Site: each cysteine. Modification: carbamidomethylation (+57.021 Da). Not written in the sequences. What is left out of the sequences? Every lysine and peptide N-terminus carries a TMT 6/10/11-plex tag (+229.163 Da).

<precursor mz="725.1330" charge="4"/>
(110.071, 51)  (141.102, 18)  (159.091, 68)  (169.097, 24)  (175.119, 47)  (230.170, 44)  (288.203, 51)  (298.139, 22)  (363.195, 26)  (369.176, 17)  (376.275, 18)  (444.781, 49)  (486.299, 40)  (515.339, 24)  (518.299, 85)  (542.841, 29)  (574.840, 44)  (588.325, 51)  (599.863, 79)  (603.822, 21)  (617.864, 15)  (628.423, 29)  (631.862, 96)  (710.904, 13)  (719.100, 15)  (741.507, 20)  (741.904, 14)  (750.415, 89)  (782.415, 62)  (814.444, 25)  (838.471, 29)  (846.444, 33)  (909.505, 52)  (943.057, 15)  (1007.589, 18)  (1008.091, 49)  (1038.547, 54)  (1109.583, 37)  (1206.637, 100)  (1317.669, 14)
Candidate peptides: {"KETAM[Oxidation]INWDQPAEAIHNWIR": "almost certain, 99%"}
Modifications: oxidation on M5
Precursor mass error: -1.1 ppm
Intensity explained: 69%
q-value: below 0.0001
Source protein: Cytosolic 10-formyltetrahydrofolate dehydrogenase (Aldh1l1, Q8R0Y6)
Protein's organism: Mus musculus
Peak identities: [(175.119, "y1"), (288.203, "y2"), (588.325, "y4"), (363.195, "y5^2+"), (838.471, "y6"), (909.505, "y7"), (1038.547, "y8"), (1109.583, "y9"), (1206.637, "y10"), (603.822, "y10^2+"), (444.781, "b4^2+"), (518.299, "b5^2+"), (574.840, "b6^2+"), (631.862, "b7^2+"), (782.415, "b9^2+"), (846.444, "b10^2+"), (1317.669, "y11-NH3"), (141.102, "internal PA-CO"), (169.097, "internal PA"), (298.139, "internal PAE"), (369.176, "internal PAEA"), (110.071, "imm. H"), (159.091, "imm. W"), (230.170, "whole tag")]

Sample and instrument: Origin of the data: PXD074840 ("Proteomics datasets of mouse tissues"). Species: Mus musculus. Sample details: strain: C57BL/6N; sex: male and female mixed in TMT set. The digestion used trypsin. Peptides were fragmented with HCD and the spectra were recorded on Orbitrap Exploris 240.